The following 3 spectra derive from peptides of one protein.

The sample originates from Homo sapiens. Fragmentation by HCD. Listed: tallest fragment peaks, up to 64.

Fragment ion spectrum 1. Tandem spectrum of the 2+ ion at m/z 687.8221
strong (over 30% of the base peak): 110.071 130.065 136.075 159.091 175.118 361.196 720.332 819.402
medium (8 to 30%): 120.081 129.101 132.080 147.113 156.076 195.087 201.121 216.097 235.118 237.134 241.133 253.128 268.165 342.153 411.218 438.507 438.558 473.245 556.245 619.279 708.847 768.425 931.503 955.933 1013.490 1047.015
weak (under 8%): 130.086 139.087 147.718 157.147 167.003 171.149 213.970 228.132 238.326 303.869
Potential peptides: {"VDFGHVTEEWR": 0.99}
Fragment matches: 175.118 y1, 361.196 y2, 619.279 y4, 720.332 y5, 819.402 y6, 1013.490 y8, 556.245 b5, 195.087 int(GH), 201.121 int(VT), 237.134 int(HV), 342.153 int(FGH), 110.071 H immonium, 120.081 F immonium, 159.091 W immonium

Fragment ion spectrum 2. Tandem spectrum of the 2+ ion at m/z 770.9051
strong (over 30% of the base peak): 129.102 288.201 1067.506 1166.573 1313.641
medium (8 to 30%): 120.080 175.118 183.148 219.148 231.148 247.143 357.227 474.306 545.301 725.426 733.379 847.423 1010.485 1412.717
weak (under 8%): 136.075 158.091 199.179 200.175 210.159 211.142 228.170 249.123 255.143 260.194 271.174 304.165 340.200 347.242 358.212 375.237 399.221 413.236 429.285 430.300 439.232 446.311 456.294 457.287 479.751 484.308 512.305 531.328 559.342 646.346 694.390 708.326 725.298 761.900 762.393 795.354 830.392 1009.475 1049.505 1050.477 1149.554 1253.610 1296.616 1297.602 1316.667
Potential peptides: {"KVFVGYNSTGAELR": 0.99}
Fragment matches: 175.118 y1, 288.201 y2, 545.301 y5, 646.346 y6, 733.379 y7, 847.423 y8, 1010.485 y9, 1067.506 y10, 1166.573 y11, 1313.641 y12, 1412.717 y13, 228.170 b2, 375.237 b3, 474.306 b4, 531.328 b5, 694.390 b6, 1253.610 b12, 158.091 y1-NH3, 271.174 y2-NH3, 830.392 y8-NH3, 1049.505 y10-H2O, 1050.477 y10-NH3, 1149.554 y11-NH3, 1296.616 y12-NH3, 210.159 b2-H2O, 211.142 b2-NH3, 357.227 b3-H2O, 358.212 b3-NH3, 456.294 b4-H2O, 439.232 b8-H2O^2+, 200.175 a2, 347.242 a3, 446.311 a4, 761.900 precursor-H2O^2+, 762.393 precursor-NH3^2+, 219.148 int(VF-CO), 247.143 int(VF), 304.165 int(FVG), 120.080 F immonium, 136.075 Y immonium

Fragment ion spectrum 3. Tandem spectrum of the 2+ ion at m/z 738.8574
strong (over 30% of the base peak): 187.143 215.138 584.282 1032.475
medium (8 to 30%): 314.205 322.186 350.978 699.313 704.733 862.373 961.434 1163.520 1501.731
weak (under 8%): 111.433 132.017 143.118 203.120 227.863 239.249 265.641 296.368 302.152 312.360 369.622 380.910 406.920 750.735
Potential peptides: {"TLVMAVYDFDRF": 0.99}
Fragment matches: 322.186 y2, 584.282 y4, 699.313 y5, 862.373 y6, 961.434 y7, 1032.475 y8, 1163.520 y9, 215.138 b2, 314.205 b3, 187.143 a2, 302.152 int(VMA)

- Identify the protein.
  Synaptotagmin-1 (SYT1, P21579).

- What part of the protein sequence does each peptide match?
  TLVMAVYDFDRF (224-235), VDFGHVTEEWR (251-261), KVFVGYNSTGAELR (376-389).

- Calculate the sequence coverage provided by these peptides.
  37 of 422 residues (9%).